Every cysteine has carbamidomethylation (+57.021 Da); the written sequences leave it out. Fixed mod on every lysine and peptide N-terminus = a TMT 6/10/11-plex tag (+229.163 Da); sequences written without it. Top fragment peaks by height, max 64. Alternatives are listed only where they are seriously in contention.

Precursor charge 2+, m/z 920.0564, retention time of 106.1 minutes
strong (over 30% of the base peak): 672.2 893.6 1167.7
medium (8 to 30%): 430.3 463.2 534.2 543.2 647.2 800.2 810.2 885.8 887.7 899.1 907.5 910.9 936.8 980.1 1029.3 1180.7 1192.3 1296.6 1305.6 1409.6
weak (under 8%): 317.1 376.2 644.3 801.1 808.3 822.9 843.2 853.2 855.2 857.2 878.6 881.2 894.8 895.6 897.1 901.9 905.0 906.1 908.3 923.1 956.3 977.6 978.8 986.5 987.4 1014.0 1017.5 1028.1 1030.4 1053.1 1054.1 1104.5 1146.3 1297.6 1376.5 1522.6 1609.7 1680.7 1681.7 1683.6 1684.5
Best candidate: SLLEPFIYLASK - near certain, 99%
PTMs: only the fixed ones | Molecular formula: C83[13C]8H145N15[15N]2O22 | Theoretical neutral mass: 1838.0959 Da | Share of listed intensity explained: 53% | Measured neutral mass: 1838.098 Da | Order not fixed by the main ion series: P5-I7
Fragment ions: 317.1 is b1 | 376.2 is y1 | 430.3 is b2 | 463.2 is y2 | 534.2 is y3 | 543.2 is b3 | 644.3 is a4 | 647.2 is y4 | 672.2 is b4 | 810.2 is y5 | 910.9 is prec-18^2 | 1029.3 is b7 | 1030.4 is b7 13C | 1167.7 is y8 | 1192.3 is b8 | 1296.6 is y9 | 1297.6 is y9 13C | 1305.6 is b9 | 1376.5 is b10 | 1409.6 is y10 | 1522.6 is y11

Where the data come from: The material is from Mus musculus. The enzyme used for digestion was trypsin. Tandem mass spectra were obtained by CID. Fragment m/z values are accurate only to about 0.5.